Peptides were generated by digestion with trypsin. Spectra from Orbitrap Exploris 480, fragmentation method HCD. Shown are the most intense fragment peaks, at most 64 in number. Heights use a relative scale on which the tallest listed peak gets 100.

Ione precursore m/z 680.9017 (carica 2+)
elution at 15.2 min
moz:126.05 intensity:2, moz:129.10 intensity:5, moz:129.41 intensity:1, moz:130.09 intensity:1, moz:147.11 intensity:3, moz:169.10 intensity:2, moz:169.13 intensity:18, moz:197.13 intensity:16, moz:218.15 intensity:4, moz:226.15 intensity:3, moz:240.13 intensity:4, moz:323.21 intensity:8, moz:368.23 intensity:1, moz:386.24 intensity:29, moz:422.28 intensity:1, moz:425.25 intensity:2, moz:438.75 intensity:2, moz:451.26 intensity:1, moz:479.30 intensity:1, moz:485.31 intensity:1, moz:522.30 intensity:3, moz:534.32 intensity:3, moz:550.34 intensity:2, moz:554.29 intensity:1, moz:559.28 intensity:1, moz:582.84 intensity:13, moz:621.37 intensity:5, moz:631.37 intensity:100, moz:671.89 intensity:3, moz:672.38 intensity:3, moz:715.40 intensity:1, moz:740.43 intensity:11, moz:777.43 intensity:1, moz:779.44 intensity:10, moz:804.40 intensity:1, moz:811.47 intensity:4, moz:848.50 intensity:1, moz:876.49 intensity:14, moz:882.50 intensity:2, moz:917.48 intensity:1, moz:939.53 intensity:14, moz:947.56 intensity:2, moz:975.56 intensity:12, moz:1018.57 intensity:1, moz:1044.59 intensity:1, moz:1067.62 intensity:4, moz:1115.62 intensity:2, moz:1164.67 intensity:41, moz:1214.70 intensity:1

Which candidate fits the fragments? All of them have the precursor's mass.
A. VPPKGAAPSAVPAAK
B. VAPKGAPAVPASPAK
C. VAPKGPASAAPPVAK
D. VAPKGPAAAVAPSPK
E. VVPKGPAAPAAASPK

A.

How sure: very strong
Peaks accounted for:
129.10,y1-H2O
130.09,y1-NH3
147.11,y1
169.10,internal AP
169.13,a2
197.13,b2
218.15,y2
226.15,internal PK
240.13,internal AAP
323.21,internal PPK
368.23,y4-H2O
386.24,y4
422.28,b4
425.25,internal PKGAA
438.75,b10^2
451.26,internal PPKGA
479.30,b5
485.31,y5
522.30,internal PPKGAA
534.32,y12^2
550.34,b6
582.84,y13^2
621.37,b7
631.37,y14^2
671.89,precursor-H2O^2
740.43,y8
811.47,y9
848.50,a10
876.49,b10
882.50,y10
939.53,y11
975.56,b11
1067.62,y12
1164.67,y13
1214.70,b14